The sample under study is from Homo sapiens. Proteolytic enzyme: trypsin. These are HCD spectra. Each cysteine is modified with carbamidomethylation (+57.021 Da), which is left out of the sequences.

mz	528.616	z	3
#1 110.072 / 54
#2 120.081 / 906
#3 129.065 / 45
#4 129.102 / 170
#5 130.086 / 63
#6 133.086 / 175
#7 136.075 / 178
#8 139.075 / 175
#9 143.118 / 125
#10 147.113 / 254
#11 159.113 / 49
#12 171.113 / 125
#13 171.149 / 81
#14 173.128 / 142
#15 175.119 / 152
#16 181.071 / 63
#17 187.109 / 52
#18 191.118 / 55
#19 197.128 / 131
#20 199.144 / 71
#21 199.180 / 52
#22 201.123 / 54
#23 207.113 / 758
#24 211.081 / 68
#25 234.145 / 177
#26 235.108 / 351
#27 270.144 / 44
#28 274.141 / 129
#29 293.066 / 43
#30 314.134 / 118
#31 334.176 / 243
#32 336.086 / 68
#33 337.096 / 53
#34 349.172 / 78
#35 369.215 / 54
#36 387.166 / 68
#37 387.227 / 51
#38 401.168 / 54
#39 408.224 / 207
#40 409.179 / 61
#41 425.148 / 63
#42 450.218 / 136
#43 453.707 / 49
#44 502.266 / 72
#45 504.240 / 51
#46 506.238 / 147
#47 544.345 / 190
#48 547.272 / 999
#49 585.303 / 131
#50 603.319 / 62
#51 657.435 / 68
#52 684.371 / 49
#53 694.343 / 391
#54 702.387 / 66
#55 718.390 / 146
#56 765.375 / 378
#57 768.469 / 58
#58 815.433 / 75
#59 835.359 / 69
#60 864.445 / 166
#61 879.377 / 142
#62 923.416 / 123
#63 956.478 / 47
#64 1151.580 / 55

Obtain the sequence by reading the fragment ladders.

Precursor: m/z 528.616; charge: 3+; neutral mass: 1582.826 Da.

y series, C-terminal end first, starting from the mass of water plus a proton (19.018):
y1 147.113: +128.095 = K
y2 234.145: +87.032 = S
y3 349.172: +115.027 = D
y4 450.218: +101.046 = T
y5 547.272: +97.054 = P
y6 694.343: +147.071 = F
y7 765.375: +71.032 = A
y8 864.445: +99.070 = V
From the final y ion to the whole peptide (MH+): 719.39 = unidentified residues

Take a proton (1.007) as the start and read the b series from the N-terminus:
b2 235.108: +234.101 = a gap consistent with A + Y, or F + S, or H + P
b3 334.176: +99.068 = V

Between the cleavages of b 334.176 and y 864.445, by the precursor mass: 386.22 = unidentified residues

These steps get as far as [234.101 Da]V[386.22 Da]VAFPTDSK, leaving the gaps open.

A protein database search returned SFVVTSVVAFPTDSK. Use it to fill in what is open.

Gap 234.101 -> SF (234.100)
Gap 386.22 -> VTSV (386.217)
The peptide's calculated mass is 1582.824 Da.

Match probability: 0.99
Assigned peaks: 120.081 is imm(F); 129.102 is y1-H2O; 130.086 is y1-NH3; 143.118 is VA-CO internal; 147.113 is y1; 159.113 is SV-CO internal; 171.113 is VA internal; 171.149 is VV-CO internal; 173.128 is VT-CO internal; 187.109 is SV internal; 199.144 is VV internal; 201.123 is VT internal; 207.113 is a2; 234.145 is y2; 235.108 is b2; 274.141 is y5++; 314.134 is PTD internal; 334.176 is b3; 349.172 is y3; 401.168 is PTDS internal; 450.218 is y4; 547.272 is y5; 603.319 is b6-H2O; 694.343 is y6; 702.387 is b7-H2O; 765.375 is y7; 864.445 is y8